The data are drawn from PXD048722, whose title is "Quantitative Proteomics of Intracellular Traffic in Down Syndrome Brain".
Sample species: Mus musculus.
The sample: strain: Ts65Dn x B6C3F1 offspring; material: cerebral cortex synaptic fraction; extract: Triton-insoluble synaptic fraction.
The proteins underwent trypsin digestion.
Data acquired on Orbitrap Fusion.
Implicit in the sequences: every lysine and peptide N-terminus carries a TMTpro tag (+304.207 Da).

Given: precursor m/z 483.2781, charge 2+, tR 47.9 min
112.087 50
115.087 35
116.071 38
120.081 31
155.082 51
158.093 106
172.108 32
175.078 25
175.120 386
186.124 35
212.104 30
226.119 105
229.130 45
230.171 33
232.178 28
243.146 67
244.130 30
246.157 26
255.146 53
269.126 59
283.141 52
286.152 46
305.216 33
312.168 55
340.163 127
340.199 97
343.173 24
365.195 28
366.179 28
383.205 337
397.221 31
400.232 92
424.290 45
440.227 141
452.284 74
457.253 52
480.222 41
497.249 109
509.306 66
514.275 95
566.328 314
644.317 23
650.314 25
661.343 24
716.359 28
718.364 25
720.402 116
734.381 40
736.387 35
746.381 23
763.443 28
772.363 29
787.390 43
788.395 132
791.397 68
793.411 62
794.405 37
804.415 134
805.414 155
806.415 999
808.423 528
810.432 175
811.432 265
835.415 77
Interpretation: FGGPGAR
Chance of being right: 0.95
Precursor error: +0.1 ppm
Intensity explained: 39%
Bonds covered: 5 of 6
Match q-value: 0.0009
Neutral mass: 964.542 Da
What each peak is:
112.087 50 Imm-R-NH3
115.087 35 ?
116.071 38 ?
120.081 31 Imm-F
155.082 51 ?
158.093 106 y1-NH3
172.108 32 ?
175.078 25 ?
175.120 386 y1
186.124 35 ?
212.104 30 internal GGP
226.119 105 internal PGA
229.130 45 y5^2+
230.171 33 ?
232.178 28 ?
243.146 67 ?
244.130 30 ?
246.157 26 y2
255.146 53 ?
269.126 59 internal GGPG
283.141 52 internal GPGA
286.152 46 y3-NH3
305.216 33 tag ion
312.168 55 ?
340.163 127 ?
340.199 97 ?
343.173 24 ?
365.195 28 ?
366.179 28 ?
383.205 337 y4-NH3
397.221 31 ?
400.232 92 y4
424.290 45 a1
440.227 141 y5-NH3
452.284 74 b1
457.253 52 y5
480.222 41 ?
497.249 109 y6-NH3
509.306 66 b2
514.275 95 y6
566.328 314 b3
644.317 23 ?
650.314 25 ?
661.343 24 ?
716.359 28 ?
718.364 25 ?
720.402 116 b5
734.381 40 ?
736.387 35 ?
746.381 23 ?
763.443 28 ?
772.363 29 ?
787.390 43 ?
788.395 132 ?
791.397 68 ?
793.411 62 ?
794.405 37 ?
804.415 134 ?
805.414 155 ?
806.415 999 ?
808.423 528 ?
810.432 175 ?
811.432 265 ?
835.415 77 ?